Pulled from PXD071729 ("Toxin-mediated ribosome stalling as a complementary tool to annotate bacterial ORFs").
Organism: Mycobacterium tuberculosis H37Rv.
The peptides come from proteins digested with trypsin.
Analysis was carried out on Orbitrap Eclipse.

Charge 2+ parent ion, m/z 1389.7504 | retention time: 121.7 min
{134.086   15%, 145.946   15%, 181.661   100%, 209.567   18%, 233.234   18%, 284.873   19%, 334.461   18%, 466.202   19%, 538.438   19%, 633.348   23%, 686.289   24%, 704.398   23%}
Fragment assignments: 633.348 [y6], 704.398 [y7]
First choice: LPVGDDWTPVTLLEGGTPLIAATNLSK
Match probability: 0.60
Other candidates: none found
Neutral mass: 2777.486 Da